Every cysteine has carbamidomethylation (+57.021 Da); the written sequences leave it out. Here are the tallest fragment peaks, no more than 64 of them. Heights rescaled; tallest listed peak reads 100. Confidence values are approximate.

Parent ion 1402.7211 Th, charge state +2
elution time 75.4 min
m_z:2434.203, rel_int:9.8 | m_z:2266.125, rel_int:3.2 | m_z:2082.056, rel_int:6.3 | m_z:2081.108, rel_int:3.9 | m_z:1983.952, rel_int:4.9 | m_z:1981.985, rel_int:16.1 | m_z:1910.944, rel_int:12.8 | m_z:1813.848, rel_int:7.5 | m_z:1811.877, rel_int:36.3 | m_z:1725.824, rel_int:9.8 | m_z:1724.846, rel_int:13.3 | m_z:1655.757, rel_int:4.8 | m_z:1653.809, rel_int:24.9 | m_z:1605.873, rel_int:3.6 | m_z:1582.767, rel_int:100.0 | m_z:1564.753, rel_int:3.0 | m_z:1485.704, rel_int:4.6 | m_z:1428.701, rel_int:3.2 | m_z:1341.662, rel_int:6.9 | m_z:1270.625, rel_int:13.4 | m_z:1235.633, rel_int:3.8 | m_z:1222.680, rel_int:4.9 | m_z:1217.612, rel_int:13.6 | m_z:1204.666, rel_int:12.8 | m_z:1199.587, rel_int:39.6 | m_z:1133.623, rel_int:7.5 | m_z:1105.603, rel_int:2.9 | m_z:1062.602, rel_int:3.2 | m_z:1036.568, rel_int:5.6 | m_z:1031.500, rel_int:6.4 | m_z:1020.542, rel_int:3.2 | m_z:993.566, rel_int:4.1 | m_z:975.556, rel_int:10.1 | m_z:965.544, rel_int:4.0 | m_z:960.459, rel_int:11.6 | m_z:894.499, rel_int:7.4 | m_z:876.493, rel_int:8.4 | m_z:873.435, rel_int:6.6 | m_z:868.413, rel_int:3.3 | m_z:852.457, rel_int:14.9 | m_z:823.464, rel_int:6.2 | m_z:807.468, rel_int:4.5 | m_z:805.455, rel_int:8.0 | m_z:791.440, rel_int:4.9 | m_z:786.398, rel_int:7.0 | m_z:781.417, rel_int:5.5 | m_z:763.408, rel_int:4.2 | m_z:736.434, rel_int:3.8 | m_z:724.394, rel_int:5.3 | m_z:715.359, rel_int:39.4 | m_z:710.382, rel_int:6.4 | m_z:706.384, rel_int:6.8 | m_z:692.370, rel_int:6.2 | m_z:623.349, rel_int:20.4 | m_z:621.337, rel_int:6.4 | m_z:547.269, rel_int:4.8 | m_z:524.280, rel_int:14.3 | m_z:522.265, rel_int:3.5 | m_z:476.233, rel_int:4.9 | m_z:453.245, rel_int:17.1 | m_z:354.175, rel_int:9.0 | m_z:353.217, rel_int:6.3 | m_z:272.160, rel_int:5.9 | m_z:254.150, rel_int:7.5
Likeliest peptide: LASVPAGGAVAVSAAPGSAAPAASSAPAAAEEK (99%)
Chemical formula: C120H198N34O43 | Precursor error: -2.7 ppm | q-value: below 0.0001 | Species: Cricetulus griseus | Precursor neutral mass: 2803.428 Da
Labelled peaks:
254.150 b3-H2O
272.160 b3
353.217 b4-H2O
354.175 int. PAGGA
453.245 int. PAGGAV
476.233 y4
547.269 y5
706.384 b9-H2O
715.359 y7
724.394 b9
786.398 y8
805.455 b10-H2O
823.464 b10
873.435 y9
876.493 b11-H2O
894.499 b11
960.459 y10
975.556 b12-H2O
993.566 b12
1031.500 y11
1062.602 b13-H2O
1133.623 b14-H2O
1199.587 y13
1204.666 b15-H2O
1217.612 y29^2+
1222.680 b15
1270.625 y14
1341.662 y15
1428.701 y16
1485.704 y17
1564.753 y18-H2O
1582.767 y18
1605.873 b20
1653.809 y19
1724.846 y20
1811.877 y21
1910.944 y22
1981.985 y23
2266.125 y27
2434.203 y29

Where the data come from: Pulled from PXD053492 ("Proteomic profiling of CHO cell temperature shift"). Organism: Cricetulus griseus. Recorded for this sample: strain: CHO-K1 (monoclonal antibody producing); material: cells; medium: SFM-II; treatment: 37 °C (no shift). Proteolysis: trypsin. These are HCD spectra acquired on Orbitrap Eclipse.